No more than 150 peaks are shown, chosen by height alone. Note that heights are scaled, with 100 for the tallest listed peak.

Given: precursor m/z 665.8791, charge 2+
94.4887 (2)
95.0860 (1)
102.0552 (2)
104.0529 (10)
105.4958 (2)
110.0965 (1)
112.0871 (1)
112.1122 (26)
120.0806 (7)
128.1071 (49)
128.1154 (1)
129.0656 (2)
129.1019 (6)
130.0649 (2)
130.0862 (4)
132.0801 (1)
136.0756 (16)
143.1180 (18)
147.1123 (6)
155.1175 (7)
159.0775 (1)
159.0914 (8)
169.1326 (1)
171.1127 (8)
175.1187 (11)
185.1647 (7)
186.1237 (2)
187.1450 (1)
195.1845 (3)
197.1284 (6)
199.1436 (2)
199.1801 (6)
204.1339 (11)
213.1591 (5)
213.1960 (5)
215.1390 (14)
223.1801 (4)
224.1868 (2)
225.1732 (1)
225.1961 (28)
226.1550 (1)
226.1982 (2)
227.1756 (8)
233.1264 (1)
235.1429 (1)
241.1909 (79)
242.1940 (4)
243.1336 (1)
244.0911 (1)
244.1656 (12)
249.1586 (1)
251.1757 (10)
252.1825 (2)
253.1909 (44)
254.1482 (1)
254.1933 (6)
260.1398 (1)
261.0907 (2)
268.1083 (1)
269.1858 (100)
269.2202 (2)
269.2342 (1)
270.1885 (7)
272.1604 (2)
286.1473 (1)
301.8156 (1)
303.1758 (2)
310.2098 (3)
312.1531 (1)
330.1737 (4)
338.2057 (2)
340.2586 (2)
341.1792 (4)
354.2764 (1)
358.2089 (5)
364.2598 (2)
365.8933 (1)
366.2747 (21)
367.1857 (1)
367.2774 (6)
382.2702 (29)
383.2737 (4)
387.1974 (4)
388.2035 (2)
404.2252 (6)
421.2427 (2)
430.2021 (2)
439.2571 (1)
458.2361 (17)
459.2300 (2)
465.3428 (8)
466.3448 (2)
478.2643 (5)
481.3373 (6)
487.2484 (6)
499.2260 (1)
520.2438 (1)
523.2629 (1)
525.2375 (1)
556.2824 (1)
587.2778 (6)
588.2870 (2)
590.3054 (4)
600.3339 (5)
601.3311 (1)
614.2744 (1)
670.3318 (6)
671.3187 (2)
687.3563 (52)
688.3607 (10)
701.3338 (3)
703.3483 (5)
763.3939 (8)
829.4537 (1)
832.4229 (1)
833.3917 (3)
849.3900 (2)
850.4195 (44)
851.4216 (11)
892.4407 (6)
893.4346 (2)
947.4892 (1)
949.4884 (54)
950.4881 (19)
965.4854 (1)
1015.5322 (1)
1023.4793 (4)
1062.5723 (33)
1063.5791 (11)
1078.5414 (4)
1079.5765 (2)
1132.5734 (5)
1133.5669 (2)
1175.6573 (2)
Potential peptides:
1) (ac)-LLIVYPWTQR	probable, 85%
Formula: C65H99N15O15
Theoretical neutral mass: 1329.7445 Da
Mass error: -0.6 ppm
Share of listed intensity explained: 59%
Cleavages seen: 9 of 9
Order taken from the database: none
Ion assignments:
- y1, 175.1187
- y2, 303.1758
- y3, 404.2252
- y4, 590.3054
- y5, 687.3563
- y6, 850.4195
- y7, 949.4884
- y8, 1062.5723
- y9, 1175.6573
- b2, 269.1858
- b3, 382.2702
- b4, 481.3373
- y2-NH3, 286.1473
- y3-NH3, 387.1974
- y5-NH3, 670.3318
- y6-NH3, 833.3917
- b2-H2O, 251.1757
- b3-H2O, 364.2598
- a1, 128.1071
- a2, 241.1909
- a3, 354.2764
- internal IV-CO, 185.1647
- internal LI-CO, 199.1801
- internal IV, 213.1591
- internal LI, 227.1756
- imm(R-NH3), 112.0871
- imm(Y), 136.0756
- imm(W), 159.0914
- a2 M+1, 242.1940
- b2 M+1, 270.1885
- b3 M+1, 383.2737
- y3-NH3 M+1, 388.2035
- y5 M+1, 688.3607
- y6 M+1, 851.4216
- y7 M+1, 950.4881
- y8 M+1, 1063.5791

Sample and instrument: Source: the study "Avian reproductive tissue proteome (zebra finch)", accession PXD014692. This sample is of Taeniopygia guttata origin. Protease used: trypsin. The fragmentation method was HCD, and the measurements were made on Q Exactive.